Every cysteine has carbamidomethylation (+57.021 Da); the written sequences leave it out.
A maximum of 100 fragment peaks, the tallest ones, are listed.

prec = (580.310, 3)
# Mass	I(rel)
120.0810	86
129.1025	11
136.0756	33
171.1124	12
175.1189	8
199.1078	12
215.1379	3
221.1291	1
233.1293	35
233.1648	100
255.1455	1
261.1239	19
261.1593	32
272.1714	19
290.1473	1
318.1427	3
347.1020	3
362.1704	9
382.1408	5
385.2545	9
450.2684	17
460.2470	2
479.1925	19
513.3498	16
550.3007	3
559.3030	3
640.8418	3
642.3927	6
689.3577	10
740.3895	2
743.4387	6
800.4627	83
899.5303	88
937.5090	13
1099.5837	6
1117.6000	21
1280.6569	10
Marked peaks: {"120.08": "immonium F", "136.08": "immonium Y", "171.11": "internal TP-CO", "175.12": "y(1)", "199.11": "internal TP", "215.14": "internal IT", "233.13": "internal PY-CO", "233.16": "a(2)", "255.15": "y(2)-NH3", "261.12": "internal PY", "261.16": "b(2)", "272.17": "y(2)", "290.15": "internal W(+31.99)V-CO", "318.14": "internal W(+31.99)V", "362.17": "internal TPY", "382.14": "internal YW(+31.99)", "385.25": "y(3)", "450.27": "y(8)(2+)", "479.19": "internal PYW(+31.99)", "513.35": "y(4)", "550.30": "y(9)-H2O(2+)", "559.30": "y(9)(2+)", "642.39": "y(5)", "689.36": "y(11)(2+)", "743.44": "y(6)", "800.46": "y(7)", "899.53": "y(8)", "1099.58": "y(9)-H2O", "1117.60": "y(9)", "1280.66": "y(10)"}
Candidate: FITPYW(+31.99)VGTEKLPR
Confidence in the match: high, 90%
Competing matches: none
Chemical formula: C83H123N19O22
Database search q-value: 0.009
Neutral mass: 1737.908 Da

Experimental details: Cleavage enzyme: trypsin. Acquired on Q Exactive.